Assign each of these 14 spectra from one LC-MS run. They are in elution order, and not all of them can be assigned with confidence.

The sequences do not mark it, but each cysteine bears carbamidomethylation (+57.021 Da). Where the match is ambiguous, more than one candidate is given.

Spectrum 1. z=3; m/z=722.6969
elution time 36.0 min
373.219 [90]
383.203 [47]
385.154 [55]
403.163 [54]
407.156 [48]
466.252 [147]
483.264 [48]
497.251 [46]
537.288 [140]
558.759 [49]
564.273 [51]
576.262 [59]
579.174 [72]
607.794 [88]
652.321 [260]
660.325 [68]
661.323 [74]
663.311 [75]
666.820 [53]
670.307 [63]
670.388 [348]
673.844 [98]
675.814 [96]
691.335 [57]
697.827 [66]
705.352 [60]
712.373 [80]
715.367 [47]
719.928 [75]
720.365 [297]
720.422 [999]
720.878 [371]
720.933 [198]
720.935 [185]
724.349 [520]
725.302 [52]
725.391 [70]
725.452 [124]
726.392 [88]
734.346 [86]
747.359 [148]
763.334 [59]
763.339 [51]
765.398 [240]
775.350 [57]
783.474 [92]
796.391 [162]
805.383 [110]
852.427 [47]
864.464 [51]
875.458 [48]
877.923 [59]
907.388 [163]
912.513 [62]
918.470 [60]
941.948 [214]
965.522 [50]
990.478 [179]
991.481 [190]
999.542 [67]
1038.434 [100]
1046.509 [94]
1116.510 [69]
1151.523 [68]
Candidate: AIVGANAFAHESGIHQDGMLK, probability 90%
Assignments:
607.794: y11^2+
661.323: b14-NH3^2+
691.335: y6
726.392: b8-H2O
877.923: y16^2+
941.948: y18^2+
991.481: y19^2+
Likely also present: AEASSSEIPSIPTR/2 at m/z 722.87, with y3 373.219, y6 670.388, b8 775.350, y7 783.474, y8 912.513, y9 999.542

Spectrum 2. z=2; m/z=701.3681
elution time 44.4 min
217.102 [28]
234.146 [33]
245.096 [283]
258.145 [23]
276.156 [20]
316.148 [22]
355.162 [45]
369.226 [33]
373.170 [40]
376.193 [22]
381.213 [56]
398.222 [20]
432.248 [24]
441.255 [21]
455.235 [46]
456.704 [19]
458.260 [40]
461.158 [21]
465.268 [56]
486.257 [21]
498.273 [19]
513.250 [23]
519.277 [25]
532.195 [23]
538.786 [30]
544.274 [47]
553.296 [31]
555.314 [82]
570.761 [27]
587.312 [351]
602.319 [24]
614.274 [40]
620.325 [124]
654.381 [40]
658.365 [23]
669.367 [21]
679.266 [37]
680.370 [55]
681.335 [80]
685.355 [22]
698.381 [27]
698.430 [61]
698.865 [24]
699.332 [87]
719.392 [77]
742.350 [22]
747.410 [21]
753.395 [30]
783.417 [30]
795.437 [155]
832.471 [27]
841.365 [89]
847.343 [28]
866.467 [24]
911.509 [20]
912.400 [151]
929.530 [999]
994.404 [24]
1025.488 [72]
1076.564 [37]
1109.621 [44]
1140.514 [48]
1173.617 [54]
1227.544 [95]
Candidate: DIPM(ox)PLVTSGVEK, probability 99%
Assignments:
217.102: int(PM(ox)-CO)
245.096: int(PM(ox))
258.145: y2-H2O
276.156: y2
373.170: int(SGVE)
432.248: y4
455.235: int(IPM(ox)P)
465.268: y9^2+
519.277: y5
538.786: y10^2+
555.314: y11-CH4SO^2+
587.312: y11^2+
602.319: y6-H2O
620.325: y6
669.367: precursor-CH4SO^2+
719.392: y7
832.471: y8
929.530: y9
1076.564: y10
1109.621: y11-CH4SO
1173.617: y11

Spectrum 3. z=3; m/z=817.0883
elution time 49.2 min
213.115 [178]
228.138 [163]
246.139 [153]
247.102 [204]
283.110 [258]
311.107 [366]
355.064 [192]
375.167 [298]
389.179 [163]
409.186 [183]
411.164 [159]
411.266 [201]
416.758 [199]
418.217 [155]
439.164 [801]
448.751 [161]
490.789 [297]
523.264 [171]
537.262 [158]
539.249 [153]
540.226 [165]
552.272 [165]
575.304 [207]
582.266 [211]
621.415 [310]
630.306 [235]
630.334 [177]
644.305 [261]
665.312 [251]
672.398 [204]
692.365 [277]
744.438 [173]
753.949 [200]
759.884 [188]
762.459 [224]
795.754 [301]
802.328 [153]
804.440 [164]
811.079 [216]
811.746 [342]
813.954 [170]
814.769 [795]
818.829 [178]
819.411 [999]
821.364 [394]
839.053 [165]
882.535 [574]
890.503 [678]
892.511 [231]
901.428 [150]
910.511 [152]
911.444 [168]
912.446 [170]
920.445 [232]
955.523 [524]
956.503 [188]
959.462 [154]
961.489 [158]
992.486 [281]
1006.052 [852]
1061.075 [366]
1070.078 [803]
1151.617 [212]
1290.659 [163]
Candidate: M(ox)YQTEQELGTEIKPIPSLIDK, probability 90%
Assignments:
283.110: a2
311.107: b2
375.167: b3-CH4SO
411.164: a3
439.164: b3
672.398: y6
753.949: y14-NH3^2+
762.459: y14^2+
795.754: precursor-CH4SO^3+
811.079: precursor-H2O^3+
882.535: y8
955.523: y17^2+
1006.052: y18^2+
1061.075: y19-H2O^2+
1070.078: y19^2+
1151.617: y20^2+

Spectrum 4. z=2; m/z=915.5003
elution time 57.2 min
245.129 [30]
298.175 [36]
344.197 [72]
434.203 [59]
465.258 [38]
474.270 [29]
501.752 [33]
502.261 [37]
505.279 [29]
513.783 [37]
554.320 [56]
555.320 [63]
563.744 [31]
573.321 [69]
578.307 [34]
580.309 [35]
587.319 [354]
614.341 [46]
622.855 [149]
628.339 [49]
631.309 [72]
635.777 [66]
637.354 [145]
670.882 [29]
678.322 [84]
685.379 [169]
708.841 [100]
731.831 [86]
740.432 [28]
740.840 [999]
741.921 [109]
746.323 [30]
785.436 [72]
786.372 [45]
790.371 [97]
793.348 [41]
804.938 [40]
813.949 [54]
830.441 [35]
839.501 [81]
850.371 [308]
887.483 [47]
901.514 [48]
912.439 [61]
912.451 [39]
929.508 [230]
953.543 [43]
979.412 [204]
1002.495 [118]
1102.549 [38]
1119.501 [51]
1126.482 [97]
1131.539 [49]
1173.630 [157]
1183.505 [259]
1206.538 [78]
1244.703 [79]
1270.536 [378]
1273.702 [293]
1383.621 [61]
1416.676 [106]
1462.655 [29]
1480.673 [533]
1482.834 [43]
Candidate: AFIEAEEAEELLKPLK, probability 60%
Assignments:
685.379: y12^2+
790.371: b7
1119.501: b10

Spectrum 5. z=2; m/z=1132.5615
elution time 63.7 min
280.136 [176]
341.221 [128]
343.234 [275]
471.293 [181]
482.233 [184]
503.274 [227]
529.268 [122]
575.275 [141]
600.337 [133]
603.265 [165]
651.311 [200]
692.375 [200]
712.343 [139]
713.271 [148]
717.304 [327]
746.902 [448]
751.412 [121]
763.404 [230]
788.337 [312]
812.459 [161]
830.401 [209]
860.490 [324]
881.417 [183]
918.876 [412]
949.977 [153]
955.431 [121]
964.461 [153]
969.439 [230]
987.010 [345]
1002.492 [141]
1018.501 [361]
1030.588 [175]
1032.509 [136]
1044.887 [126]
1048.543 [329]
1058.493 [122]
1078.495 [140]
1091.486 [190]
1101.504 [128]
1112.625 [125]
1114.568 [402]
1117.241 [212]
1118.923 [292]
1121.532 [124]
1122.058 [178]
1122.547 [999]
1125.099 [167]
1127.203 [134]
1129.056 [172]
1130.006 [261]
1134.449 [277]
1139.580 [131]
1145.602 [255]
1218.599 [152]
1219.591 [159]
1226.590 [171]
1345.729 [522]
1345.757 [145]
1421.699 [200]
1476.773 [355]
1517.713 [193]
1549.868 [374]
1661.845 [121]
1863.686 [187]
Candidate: SVEEASNAMSLDGIIFEGAPVK, probability 99%
Assignments:
343.234: y3
471.293: y5
600.337: y6
603.265: b6
717.304: b7
788.337: b8
860.490: y8
1030.588: y10
1101.504: b11-H2O
1145.602: y11
1345.729: y13
1476.773: y14
1517.713: b15
1661.845: y16

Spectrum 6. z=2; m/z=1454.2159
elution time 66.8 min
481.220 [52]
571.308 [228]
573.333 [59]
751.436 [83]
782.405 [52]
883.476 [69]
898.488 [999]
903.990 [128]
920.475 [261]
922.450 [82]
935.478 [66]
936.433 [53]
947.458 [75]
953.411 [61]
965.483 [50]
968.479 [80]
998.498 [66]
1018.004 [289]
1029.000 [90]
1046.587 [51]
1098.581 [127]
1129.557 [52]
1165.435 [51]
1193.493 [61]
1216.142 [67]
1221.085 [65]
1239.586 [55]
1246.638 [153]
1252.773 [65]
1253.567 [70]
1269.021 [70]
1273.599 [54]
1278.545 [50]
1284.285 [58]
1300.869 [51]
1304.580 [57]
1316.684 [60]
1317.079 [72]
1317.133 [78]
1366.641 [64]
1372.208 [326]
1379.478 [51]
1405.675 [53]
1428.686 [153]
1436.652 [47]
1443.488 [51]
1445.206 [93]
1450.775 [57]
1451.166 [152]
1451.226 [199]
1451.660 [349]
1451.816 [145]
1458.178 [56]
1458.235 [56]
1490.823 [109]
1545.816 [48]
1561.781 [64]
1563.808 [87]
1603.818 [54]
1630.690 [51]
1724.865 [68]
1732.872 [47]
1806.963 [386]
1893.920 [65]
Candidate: TLSSTAQTTIEIDSLYGGADFYSPITR, probability 60%
Assignments:
573.333: y5
883.476: y7
998.498: y8
1246.638: b12
1445.206: precursor-H2O^2+
1561.781: b15
1724.865: b16

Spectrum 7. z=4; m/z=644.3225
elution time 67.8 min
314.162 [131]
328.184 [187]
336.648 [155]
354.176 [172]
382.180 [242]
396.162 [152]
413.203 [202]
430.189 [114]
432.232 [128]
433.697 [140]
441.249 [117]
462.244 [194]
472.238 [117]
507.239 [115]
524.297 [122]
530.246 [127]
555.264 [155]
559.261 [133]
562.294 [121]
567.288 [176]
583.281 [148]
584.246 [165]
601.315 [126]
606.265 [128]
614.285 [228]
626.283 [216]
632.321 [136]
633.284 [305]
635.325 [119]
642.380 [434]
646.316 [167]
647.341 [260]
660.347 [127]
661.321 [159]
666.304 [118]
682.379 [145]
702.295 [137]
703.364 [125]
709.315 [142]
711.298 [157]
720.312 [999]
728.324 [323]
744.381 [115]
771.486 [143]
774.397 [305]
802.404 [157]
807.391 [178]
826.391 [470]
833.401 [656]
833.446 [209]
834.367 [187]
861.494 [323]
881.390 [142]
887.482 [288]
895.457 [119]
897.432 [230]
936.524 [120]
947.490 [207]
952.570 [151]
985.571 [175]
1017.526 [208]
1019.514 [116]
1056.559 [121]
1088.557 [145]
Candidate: SINPDEAVAYGAAVQAAILSGEGNEK, probability 90%
Assignments:
430.189: y4-NH3
633.284: y6
709.315: b7-H2O
720.312: y7
826.391: b8
833.401: y8
897.432: b9
1017.526: y10
1088.557: y11

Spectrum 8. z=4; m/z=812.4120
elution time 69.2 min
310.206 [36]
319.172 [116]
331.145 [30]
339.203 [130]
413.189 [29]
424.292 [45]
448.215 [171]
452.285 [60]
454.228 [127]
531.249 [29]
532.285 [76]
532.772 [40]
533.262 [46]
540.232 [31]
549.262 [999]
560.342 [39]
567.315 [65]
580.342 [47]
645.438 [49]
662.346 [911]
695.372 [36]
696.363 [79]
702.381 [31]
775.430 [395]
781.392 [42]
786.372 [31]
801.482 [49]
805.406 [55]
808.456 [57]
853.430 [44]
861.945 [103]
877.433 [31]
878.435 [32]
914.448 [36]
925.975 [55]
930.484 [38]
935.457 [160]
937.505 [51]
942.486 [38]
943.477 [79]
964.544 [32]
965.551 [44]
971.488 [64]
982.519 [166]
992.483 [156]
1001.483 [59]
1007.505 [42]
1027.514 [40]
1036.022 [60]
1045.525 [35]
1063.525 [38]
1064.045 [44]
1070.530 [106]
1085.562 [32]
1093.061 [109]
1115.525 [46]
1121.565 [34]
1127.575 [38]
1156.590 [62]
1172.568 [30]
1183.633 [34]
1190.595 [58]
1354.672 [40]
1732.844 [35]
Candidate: AGLPLQDLEFVQFHPTGIYGAGCLITEGSR, probability 99%
Assignments:
319.172: y3
331.145: int(GCL)
339.203: b4
424.292: a5
448.215: y4
452.285: b5
454.228: int(PLQD)
531.249: y5-H2O
549.262: y5
567.315: int(PLQDL)
580.342: b6
662.346: y6
695.372: b7
775.430: y7
808.456: b8
925.975: b17^2+
935.457: y8
937.505: b9
982.519: b18^2+
992.483: y9
1063.525: y10
1064.045: b19^2+
1156.590: b22^2+
1183.633: b11

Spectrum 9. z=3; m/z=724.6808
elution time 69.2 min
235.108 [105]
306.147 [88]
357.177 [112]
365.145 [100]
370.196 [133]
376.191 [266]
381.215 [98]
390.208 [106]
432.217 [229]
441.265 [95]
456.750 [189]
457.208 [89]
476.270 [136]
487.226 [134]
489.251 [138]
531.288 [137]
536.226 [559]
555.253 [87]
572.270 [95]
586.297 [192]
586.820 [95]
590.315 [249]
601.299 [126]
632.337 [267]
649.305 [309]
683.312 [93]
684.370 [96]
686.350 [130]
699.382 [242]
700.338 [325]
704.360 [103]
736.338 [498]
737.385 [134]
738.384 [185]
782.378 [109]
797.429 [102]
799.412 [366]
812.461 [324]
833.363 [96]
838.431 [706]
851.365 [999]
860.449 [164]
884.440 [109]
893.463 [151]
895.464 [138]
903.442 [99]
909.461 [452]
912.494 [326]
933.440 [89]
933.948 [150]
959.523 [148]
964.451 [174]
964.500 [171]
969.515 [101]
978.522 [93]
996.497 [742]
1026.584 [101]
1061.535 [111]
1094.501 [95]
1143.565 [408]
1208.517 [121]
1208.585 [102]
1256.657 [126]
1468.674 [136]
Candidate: AYAPSTIFIDEIDSLCNSR, probability 99%
Assignments:
235.108: b2
306.147: b3
357.177: int(APST)
376.191: y3
536.226: y4
649.305: y5
686.350: b7-H2O
704.360: b7
736.338: y6
782.378: y13-H2O^2+
833.363: y7-H2O
851.365: y7
933.948: y16^2+
964.451: y8
964.500: b9
1061.535: b10-H2O
1208.517: y10
1208.585: b11
1468.674: y12
Likely also present: VNPNFQVLLFSATFNETVK/3 at m/z 723.38, with y4 476.270, y5 590.315, b6 700.338, y6 737.385, b7 799.412, y7 838.431, y8 909.461, b8 912.494, y9 996.497, y10 1143.565, y11 1256.657

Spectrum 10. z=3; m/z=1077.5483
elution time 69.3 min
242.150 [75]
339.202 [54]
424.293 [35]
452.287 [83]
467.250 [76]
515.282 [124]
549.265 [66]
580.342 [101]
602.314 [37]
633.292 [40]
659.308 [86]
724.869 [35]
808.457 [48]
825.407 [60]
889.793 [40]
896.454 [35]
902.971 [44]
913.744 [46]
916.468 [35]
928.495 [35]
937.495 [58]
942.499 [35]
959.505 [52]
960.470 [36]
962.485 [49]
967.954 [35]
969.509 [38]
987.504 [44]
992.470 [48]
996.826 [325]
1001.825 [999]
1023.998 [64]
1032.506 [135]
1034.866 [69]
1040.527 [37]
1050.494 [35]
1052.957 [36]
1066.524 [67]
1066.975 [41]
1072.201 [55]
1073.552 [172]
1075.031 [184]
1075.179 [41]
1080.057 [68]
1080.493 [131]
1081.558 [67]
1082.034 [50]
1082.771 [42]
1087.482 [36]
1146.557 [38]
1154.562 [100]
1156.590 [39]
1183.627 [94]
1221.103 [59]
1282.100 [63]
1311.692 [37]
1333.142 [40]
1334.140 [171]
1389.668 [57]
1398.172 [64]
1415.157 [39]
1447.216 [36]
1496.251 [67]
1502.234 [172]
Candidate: AGLPLQDLEFVQFHPTGIYGAGCLITEGAR, probability 90%
Assignments:
242.150: b3
339.202: b4
424.293: a5
452.287: b5
580.342: b6
808.457: b8
937.495: b9
960.470: y18^2+
1034.866: y28^3+
1156.590: b22^2+
1183.627: b11
1311.692: b12

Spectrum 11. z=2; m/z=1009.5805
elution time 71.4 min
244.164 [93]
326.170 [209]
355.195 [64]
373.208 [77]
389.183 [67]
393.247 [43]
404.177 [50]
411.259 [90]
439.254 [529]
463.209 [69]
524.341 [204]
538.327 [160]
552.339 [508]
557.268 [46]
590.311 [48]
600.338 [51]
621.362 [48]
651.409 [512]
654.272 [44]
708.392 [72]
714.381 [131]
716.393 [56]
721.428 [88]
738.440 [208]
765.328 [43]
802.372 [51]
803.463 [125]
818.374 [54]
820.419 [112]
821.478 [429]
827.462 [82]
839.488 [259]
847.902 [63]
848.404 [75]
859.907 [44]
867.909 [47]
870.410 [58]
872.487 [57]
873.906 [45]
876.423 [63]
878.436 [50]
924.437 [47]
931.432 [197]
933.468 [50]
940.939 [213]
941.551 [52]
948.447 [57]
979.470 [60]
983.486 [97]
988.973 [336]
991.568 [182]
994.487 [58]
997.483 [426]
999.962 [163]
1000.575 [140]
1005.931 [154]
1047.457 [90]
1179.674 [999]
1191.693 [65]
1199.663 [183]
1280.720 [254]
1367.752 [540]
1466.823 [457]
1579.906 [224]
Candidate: LPDIIVSTPAALLNNIEPK, probability 98%
Assignments:
244.164: y2
326.170: b3
355.195: y3-H2O
373.208: y3
411.259: a4
439.254: b4
524.341: a5
538.327: int(PDIIV)
552.339: b5
600.338: y5
651.409: b6
714.381: y6
738.440: b7
821.478: b8-H2O
827.462: y7
839.488: b8
1000.575: precursor-H2O^2+
1179.674: y11
1191.693: b12
1280.720: y12
1367.752: y13
1466.823: y14
1579.906: y15

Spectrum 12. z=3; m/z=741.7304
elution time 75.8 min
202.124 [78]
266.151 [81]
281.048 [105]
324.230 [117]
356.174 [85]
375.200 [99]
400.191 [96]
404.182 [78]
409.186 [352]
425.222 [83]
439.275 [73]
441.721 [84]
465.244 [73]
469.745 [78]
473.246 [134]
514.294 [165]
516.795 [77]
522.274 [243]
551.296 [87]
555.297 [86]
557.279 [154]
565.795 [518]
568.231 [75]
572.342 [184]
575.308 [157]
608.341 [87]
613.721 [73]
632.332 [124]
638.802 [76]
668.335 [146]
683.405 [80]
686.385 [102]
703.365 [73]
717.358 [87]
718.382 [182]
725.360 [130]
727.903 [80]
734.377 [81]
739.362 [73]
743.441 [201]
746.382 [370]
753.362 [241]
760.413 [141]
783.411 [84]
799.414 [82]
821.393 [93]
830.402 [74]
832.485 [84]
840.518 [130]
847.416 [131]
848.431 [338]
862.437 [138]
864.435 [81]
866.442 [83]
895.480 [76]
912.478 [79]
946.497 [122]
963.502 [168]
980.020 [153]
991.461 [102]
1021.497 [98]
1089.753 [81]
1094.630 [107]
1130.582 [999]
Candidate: NFFLFTPLLPSVTNGTVEAR, probability 90%
Assignments:
324.230: int(PLL)
375.200: y3
409.186: b3
465.244: y9-NH3^2+
522.274: b4
555.297: int(FFLF)
557.279: y11-NH3^2+
565.795: y11^2+
575.308: y5
632.332: y6
746.382: y7
753.362: b6-NH3
830.402: y8-NH3
847.416: y8
946.497: y9
963.502: b8-NH3
1130.582: y11

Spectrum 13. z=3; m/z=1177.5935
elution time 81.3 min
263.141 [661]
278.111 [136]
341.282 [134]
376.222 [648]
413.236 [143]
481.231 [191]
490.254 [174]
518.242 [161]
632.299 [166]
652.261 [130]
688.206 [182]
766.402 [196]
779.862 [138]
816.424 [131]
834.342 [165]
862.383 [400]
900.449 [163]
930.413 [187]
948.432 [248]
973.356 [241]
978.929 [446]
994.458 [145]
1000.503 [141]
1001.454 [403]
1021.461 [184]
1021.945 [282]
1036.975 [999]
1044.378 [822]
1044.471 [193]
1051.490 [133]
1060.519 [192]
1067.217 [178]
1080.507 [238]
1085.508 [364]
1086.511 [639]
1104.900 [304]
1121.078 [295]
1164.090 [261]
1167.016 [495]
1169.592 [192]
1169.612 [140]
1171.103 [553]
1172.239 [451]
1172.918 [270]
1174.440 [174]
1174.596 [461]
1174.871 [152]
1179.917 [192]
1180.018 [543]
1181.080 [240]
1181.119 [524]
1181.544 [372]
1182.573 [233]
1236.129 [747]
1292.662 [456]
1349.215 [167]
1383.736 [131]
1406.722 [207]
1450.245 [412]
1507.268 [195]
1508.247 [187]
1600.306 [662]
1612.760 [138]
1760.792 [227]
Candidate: SMIWNSDLIETLELENLLINASITM(ox)HSAEAR, probability 90%
Assignments:
518.242: b4
834.342: b7
930.413: b8-NH3
1060.519: b9
1104.900: y29^3+
1121.078: y20^2+
1236.129: y22^2+
1292.662: y23^2+
1349.215: y24^2+
1406.722: y25^2+
1450.245: y26^2+
1507.268: y27^2+
1600.306: y28^2+

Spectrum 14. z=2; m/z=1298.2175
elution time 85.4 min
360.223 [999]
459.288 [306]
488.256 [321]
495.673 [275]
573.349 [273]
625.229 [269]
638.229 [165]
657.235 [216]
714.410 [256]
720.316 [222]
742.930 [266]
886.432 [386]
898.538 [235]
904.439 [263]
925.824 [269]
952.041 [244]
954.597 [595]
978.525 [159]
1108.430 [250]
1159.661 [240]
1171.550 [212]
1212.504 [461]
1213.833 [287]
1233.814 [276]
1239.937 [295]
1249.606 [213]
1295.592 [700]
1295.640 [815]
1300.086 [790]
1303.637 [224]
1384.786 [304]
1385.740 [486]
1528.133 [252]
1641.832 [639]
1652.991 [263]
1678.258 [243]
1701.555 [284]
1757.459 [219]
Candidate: GGYPLLIIAEDIEQEPLATLVVNK, probability 45% / GGYPLLILAEDIEQEPLATLVVNK, probability 45%
The sequence fits with Ile and with Leu.
Assignments for the first candidate:
360.223: y3
459.288: y4
714.410: b7
898.538: b9
954.597: y9
1159.661: y21^2+
1641.832: b15

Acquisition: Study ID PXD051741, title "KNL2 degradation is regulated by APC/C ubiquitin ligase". Organism: Arabidopsis thaliana. Sample details: extract: IgG bead affinity purification, in-gel tryptic digest. Digestion of the proteins employed trypsin. Data were collected on maXis.